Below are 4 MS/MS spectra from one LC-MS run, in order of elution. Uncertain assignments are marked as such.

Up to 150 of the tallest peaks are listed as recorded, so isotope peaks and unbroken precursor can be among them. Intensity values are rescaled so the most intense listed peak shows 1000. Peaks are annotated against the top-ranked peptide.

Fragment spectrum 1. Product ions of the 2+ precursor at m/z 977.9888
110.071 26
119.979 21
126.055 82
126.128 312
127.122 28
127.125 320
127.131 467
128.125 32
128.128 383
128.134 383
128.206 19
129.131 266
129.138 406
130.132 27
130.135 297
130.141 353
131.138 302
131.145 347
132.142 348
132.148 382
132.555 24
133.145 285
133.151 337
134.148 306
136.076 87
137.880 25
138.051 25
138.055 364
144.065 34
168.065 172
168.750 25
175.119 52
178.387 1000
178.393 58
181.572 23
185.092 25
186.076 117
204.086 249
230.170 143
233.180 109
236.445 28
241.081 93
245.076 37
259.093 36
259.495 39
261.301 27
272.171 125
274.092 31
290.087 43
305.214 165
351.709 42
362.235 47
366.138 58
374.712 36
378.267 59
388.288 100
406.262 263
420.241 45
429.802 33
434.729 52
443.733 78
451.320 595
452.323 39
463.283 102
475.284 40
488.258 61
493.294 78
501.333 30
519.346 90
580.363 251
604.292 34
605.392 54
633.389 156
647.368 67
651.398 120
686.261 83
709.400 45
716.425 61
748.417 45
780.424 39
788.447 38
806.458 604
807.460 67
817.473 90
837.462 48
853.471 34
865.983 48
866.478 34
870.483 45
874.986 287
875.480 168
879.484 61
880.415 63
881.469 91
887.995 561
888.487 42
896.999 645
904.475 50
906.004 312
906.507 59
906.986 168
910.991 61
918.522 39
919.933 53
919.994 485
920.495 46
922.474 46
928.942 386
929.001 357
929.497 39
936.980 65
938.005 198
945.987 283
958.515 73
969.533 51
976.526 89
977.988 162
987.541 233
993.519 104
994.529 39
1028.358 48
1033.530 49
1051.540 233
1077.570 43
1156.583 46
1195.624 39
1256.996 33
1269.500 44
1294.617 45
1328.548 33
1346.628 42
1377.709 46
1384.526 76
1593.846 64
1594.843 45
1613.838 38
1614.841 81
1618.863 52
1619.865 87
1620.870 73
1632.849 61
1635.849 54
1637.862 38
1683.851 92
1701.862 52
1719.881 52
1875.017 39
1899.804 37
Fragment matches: reporter (126.128), reporter (127.122), reporter (127.125), reporter (127.131), reporter (128.125), reporter (128.128), reporter (128.134), reporter (129.131), reporter (129.138), reporter (130.132), reporter (130.135), reporter (130.141), reporter (131.138), reporter (131.145), reporter (132.142), reporter (132.148), reporter (133.145), reporter (133.151), reporter (134.148), cleaved tag (305.214), a1 (378.267), b1 (406.262), y1 (451.320), y1 M+1 (452.323), b2-H2O (501.333), b2 (519.346), y2 (580.363), a3 (605.392), b3 (633.389), y3 (709.400), b4-CH4SO (716.425), b4 (780.424), y4-H2O (788.447), y4 (806.458), y4 M+1 (807.460), b5-CH4SO (817.473), a5 (853.471), b5 (881.469), b6-CH4SO (918.522), prec-H3PO4++ (929.001), prec-H3PO4++ M+1 (929.497), prec-CH4SO++ (945.987), prec++ (977.988), b7-H3PO4 (1051.540), y7-H3PO4 (1077.570)
Best match: (+304.21)-TLNM(+15.99)TTS(+79.97)PEEK(+304.21) (very likely); alternatively (+304.21)-TLNM(+15.99)TT(+79.97)SPEEK(+304.21) (long shot)
Positional isomers that this scan does not fully resolve.
Elemental formula: C67[13C]14H138N15[15N]4O31PS
Calculated monoisotopic mass: 1953.9616 Da
Matched intensity: 48%
Backbone bonds with an ion: 9 of 10
From protein: GMP synthase [glutamine-hydrolyzing] (Gmps, Q3THK7)
Position in protein: 326-336

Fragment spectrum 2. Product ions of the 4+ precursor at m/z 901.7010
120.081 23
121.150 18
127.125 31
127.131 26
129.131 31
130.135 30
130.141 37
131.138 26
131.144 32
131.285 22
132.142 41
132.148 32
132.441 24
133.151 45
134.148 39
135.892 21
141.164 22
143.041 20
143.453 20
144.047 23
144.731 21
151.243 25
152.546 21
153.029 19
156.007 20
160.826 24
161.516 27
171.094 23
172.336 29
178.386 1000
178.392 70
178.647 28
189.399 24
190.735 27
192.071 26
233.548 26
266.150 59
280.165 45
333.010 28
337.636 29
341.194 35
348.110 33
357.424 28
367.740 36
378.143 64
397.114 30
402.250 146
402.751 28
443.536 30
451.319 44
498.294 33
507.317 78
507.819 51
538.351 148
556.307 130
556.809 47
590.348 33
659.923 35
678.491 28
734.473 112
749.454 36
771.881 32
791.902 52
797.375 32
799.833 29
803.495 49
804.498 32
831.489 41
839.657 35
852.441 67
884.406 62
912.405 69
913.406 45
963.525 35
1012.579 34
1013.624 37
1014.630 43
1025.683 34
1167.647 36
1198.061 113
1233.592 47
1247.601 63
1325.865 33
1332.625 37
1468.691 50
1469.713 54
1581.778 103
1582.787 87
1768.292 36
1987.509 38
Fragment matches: imm(F) (120.081), reporter (127.125), reporter (127.131), reporter (129.131), reporter (130.135), reporter (130.141), reporter (131.138), reporter (131.144), reporter (132.142), reporter (132.148), reporter (133.151), reporter (134.148), y4++ (367.740), PLS(+79.97) internal (378.143), y5-H3PO4++ (402.250), y5-H3PO4++ M+1 (402.751), y1 (451.319), y7-H3PO4++ (507.317), y7-H3PO4++ M+1 (507.819), y2 (538.351), y7++ (556.307), y7++ M+1 (556.809), b3 (590.348), y4 (734.473), y5-H3PO4 (803.495), y5-H3PO4 M+1 (804.498), b5 (852.441), y7-H3PO4 (1013.624), y7-H3PO4 M+1 (1014.630), b11 (1468.691), b11 M+1 (1469.713), b12 (1581.778), b12 M+1 (1582.787)
Best match: (+304.21)-GDIFDGTSFSHLPPSSSDGQGVPLS(+79.97)PVSK(+304.21) (very likely)
Elemental formula: C144[13C]14H246N35[15N]4O54P
Calculated monoisotopic mass: 3602.7791 Da
Matched intensity: 38%
Backbone bonds with an ion: 8 of 28
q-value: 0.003
From protein: Zinc finger homeobox protein 3 (Zfhx3, Q61329)
Position in protein: 2771-2799

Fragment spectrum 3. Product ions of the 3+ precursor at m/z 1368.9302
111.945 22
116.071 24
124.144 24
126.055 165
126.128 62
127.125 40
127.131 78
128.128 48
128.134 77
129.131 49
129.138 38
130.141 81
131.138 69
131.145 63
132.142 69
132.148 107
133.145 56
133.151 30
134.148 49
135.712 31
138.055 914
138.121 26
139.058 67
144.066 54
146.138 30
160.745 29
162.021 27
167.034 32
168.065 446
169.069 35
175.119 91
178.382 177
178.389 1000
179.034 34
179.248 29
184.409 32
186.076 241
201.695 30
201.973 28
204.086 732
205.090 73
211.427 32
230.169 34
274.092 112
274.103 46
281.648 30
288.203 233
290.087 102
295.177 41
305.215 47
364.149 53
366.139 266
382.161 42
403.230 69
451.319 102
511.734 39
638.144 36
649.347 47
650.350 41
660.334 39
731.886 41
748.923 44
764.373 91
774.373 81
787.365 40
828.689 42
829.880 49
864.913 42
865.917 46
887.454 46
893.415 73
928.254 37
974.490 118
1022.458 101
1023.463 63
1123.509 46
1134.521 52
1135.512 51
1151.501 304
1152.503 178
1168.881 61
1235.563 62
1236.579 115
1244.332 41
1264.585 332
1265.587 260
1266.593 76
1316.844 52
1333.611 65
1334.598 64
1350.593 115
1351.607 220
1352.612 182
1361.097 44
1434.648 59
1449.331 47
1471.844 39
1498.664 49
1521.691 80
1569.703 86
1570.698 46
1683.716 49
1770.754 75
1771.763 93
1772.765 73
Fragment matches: reporter (126.128), reporter (127.125), reporter (127.131), reporter (128.128), reporter (128.134), reporter (129.131), reporter (129.138), reporter (130.141), reporter (131.138), reporter (131.145), reporter (132.142), reporter (132.148), reporter (133.145), reporter (133.151), reporter (134.148), y1 (175.119), SDA internal (274.103), y2 (288.203), cleaved tag (305.215), SEF internal (364.149), y3 (403.230), b3 (649.347), b3 M+1 (650.350), y5 (660.334), b4 (764.373), y6 (774.373), y7 (887.454), b5 (893.415), y8 (974.490), b6 (1022.458), b6 M+1 (1023.463), a7 (1123.509), y9 (1134.521), y9 M+1 (1135.512), b7 (1151.501), b7 M+1 (1152.503), y10 (1235.563), a8 (1236.579), b8 (1264.585), b8 M+1 (1265.587), b8 M+2 (1266.593), b9-H2O (1333.611), b9-NH3 (1334.598), y11 (1350.593), b9 (1351.607), b9 M+1 (1352.612), b10-H2O (1434.648), b11-H3PO4 (1521.691), y14 (1683.716), y15 (1770.754), y15 M+1 (1771.763), y15 M+2 (1772.765)
Best match: (+304.21)-SQEDEEEISTS(+79.97)PGVSEFVSDAFDTC(+57.02)SLNQEDLR (likely); alternatively (+304.21)-SQEDEEEISTSPGVS(+79.97)EFVSDAFDTC(+57.02)SLNQEDLR (long shot); alternatively (+304.21)-SQEDEEEIST(+79.97)SPGVSEFVSDAFDTC(+57.02)SLNQEDLR (long shot)
Positional isomers that this scan does not fully resolve.
From protein: Synapse-associated protein 1 (Syap1, Q9D5V6)
Position in protein: 273-305

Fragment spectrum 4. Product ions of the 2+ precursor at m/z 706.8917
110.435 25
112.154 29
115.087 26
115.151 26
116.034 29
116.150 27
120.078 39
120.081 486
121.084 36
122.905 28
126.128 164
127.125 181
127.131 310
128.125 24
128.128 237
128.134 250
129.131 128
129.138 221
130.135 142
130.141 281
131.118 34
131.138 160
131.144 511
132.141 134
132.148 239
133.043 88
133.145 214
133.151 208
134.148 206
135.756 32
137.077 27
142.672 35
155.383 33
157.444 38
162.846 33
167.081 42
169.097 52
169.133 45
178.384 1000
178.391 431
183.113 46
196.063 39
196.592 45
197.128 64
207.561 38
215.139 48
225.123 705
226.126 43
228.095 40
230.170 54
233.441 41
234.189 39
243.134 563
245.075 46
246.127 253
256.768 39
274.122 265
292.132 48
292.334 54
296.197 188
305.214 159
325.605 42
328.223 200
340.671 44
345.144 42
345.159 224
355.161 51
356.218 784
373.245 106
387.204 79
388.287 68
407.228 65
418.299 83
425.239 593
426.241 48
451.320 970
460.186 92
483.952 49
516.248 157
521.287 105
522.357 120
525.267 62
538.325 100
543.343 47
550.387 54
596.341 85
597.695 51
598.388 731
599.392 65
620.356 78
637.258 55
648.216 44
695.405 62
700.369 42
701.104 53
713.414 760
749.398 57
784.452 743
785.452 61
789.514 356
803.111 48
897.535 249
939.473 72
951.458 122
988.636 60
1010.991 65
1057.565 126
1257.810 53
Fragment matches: imm(F) (120.081), imm(F) M+1 (121.084), reporter (126.128), reporter (127.125), reporter (127.131), reporter (128.125), reporter (128.128), reporter (128.134), reporter (129.131), reporter (129.138), reporter (130.135), reporter (130.141), reporter (131.138), reporter (131.144), reporter (132.141), reporter (132.148), imm(C(cam)) (133.043), reporter (133.145), reporter (133.151), reporter (134.148), a2 (215.139), b2-H2O (225.123), b2-H2O M+1 (226.126), b2 (243.134), LC(+57.02)-CO internal (246.127), LC(+57.02) internal (274.122), cleaved tag (305.214), a3 (328.223), C(+57.02)LA internal (345.159), b3 (356.218), LLC(+57.02) internal (387.204), y1 (451.320), C(+57.02)LAD internal (460.186), b4 (516.248), y2 (598.388), y2 M+1 (599.392), y3-H2O (695.405), b6 (700.369), y3 (713.414), y4 (784.452), y4 M+1 (785.452), y5 (897.535), y6 (1057.565)
Best match: (+42.01)-SLLC(+57.02)LADFK(+304.21) (near certain)
Elemental formula: C58[13C]7H106N12[15N]2O18S
Calculated monoisotopic mass: 1411.7706 Da
Matched intensity: 67%
Backbone bonds with an ion: 7 of 8
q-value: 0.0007
From protein: 2-Hydroxyacid oxidase 2 (Hao2, Q9NYQ2)
Position in protein: 2-10

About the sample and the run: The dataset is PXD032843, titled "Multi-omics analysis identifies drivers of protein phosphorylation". Organism(s): Mus musculus. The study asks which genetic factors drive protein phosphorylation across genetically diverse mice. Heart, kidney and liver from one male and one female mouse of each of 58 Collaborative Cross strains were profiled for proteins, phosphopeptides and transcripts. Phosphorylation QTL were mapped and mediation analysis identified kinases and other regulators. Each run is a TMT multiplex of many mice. Sample conditions: strain: Collaborative Cross strains (mixed in multiplex); material: kidney; treatment: fasted 6 hours; extract: Fe-NTA phosphopeptide enrichment; multiplexed samples: male and female mice of 58 Collaborative Cross strains plus pooled reference. The peptides result from digestion with trypsin. Fragmentation was done with HCD.